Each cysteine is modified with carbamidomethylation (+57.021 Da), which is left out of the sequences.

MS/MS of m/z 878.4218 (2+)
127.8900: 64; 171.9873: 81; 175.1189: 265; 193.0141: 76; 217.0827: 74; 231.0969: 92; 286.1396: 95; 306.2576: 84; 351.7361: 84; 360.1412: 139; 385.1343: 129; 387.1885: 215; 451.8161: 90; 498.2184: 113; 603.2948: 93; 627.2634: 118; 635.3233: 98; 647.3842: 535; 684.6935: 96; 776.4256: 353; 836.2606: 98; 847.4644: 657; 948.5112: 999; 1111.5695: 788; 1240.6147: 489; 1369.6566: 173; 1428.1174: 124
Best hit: LGDTEEYTAEGSSIKR
Posterior probability: 0.99
Lower-ranked matches: -
Modified residues: none
Monoisotopic mass: 1754.8323 Da
Error: -1.8 ppm
Bond coverage: 9 of 15
Observed mass: 1754.829 Da
What each peak is:
175.1189,y1
217.0827,internal-DT
231.0969,internal-TE
286.1396,b3
360.1412,internal-TEE
387.1885,b4
498.2184,b5-H2O
627.2634,b6-H2O
647.3842,y6
776.4256,y7
847.4644,y8
948.5112,y9
1111.5695,y10
1240.6147,y11
1369.6566,y12

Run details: Digestion protease: trypsin. What were the spectra measured on? Orbitrap Fusion.